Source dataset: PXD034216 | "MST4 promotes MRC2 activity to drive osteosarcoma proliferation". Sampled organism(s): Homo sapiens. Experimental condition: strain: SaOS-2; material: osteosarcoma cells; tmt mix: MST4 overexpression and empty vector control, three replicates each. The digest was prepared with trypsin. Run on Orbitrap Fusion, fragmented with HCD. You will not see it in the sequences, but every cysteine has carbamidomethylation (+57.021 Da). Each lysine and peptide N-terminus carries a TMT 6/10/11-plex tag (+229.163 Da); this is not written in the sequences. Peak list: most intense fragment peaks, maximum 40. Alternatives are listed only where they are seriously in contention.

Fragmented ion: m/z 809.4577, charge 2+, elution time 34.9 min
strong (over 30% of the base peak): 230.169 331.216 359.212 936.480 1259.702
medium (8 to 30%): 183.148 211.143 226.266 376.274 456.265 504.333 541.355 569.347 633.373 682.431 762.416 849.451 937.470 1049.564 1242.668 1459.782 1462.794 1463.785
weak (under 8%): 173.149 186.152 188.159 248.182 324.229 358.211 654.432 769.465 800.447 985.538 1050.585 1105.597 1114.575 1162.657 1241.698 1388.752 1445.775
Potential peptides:
* EPIISSEEQK, probability 0.99
Precursor mass error: -1.1 ppm | Backbone bonds with an ion: 9 of 9 | Protein match: Cilia- and flagella-associated protein 298 (CFAP298, P57076)
Labelled peaks:
  376.274 y1 +K
  504.333 y2 +Q
  633.373 y3 +E
  762.416 y4 +E
  849.451 y5 +S
  936.480 y6 +S
  1049.564 y7 +I
  1162.657 y8 +I
  1259.702 y9 +P
  359.212 b1 +E
  456.265 b2 +P
  569.347 b3 +I
  682.431 b4 +I
  769.465 b5 +S
  985.538 b7 +SE
  1114.575 b8 +E
  1241.698 y9-H2O
  1242.668 y9-NH3
  331.216 a1
  541.355 a3
  654.432 a4
  800.447 parent-H2O^2
  183.148 int(PI-CO)
  211.143 int(PI)
  324.229 int(PII)
  230.169 tag ion